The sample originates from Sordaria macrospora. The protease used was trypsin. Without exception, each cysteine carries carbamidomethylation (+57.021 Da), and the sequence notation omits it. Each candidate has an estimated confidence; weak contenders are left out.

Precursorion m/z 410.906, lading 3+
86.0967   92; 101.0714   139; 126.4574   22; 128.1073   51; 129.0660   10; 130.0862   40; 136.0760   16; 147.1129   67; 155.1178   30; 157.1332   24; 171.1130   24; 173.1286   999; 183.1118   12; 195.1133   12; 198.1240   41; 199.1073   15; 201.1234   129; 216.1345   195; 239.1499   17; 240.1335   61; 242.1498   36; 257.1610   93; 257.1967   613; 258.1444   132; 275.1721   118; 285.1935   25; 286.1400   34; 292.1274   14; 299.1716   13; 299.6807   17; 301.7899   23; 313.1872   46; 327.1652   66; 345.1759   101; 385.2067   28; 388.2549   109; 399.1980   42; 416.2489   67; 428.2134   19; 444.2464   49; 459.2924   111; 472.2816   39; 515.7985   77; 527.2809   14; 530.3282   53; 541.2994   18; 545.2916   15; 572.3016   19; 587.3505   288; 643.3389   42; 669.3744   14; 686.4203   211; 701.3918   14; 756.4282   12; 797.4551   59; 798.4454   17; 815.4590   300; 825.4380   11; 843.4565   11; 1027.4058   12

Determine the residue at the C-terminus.
It is lysine (K).

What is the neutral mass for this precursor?
1229.696 Da [(m/z − 1.00728) × 3].

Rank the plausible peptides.
TVSKEVGAAIQK
Posterior probability: 0.99

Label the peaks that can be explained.
147.1129 → y1
275.1721 → y2
388.2549 → y3
459.2924 → y4
530.3282 → y5
587.3505 → y6
686.4203 → y7
815.4590 → y8
472.2816 → y9^2+
515.7985 → y10^2+
201.1234 → b2
416.2489 → b4
545.2916 → b5
843.4565 → b9
130.0862 → y1-NH3
257.1610 → y2-H2O
258.1444 → y2-NH3
797.4551 → y8-H2O
183.1118 → b2-H2O
527.2809 → b5-H2O
825.4380 → b9-H2O
173.1286 → a2
129.0660 → int GA
198.1240 → int SK-H2O
216.1345 → int SK
242.1498 → int IQ
286.1400 → int EVG
299.1716 → int VGAA
313.1872 → int AIQ
327.1652 → int SKE-H2O
345.1759 → int SKE
444.2464 → int VSKE
86.0967 → immonium L/I
101.0714 → immonium Q

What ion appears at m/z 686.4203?
The peak at m/z 686.4203 is y7: the last 7 residues (VGAAIQK), charge 1+.